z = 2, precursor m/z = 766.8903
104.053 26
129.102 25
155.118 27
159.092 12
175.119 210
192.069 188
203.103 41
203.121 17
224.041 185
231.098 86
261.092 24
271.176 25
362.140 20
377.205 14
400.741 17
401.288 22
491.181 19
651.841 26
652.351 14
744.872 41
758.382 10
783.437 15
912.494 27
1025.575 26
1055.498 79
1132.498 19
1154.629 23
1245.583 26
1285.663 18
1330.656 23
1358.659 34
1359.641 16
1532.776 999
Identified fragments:
p: 1532.776
y1: 175.119
b2: 231.098
a2: 203.103
b11: 1358.659
y7-NH3: 912.494
y8-NH3: 1025.575
y10^2: 651.841
b10: 1245.583
imm M: 104.053
y2-NH3: 271.176
y9-NH3: 1154.629
y3: 401.288
b3: 362.140
b4: 491.181
b9: 1132.498
y10-NH3: 1285.663
y6^2: 400.741
y6-NH3: 783.437
p-NH3^2: 758.382
Assignment: TEMEIERNELLR (99%)
Mods: none
Calculated mass: 1531.7664 Da
Precursor mass error: -0.3 ppm
Intensity explained: 72%
Bonds covered: 7 of 11
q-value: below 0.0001
Source protein: UvrABC system protein B (uvrB, P37954)
Residues: 163-174

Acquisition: The biological source of the sample is Bacillus subtilis subsp. subtilis str. 168. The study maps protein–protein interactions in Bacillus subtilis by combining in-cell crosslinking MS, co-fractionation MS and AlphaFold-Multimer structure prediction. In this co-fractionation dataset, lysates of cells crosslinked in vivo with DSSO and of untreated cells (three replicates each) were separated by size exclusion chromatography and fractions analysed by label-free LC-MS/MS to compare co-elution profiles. Recorded for this sample: strain: 168. Proteins were digested with trypsin. Recorded on Q Exactive.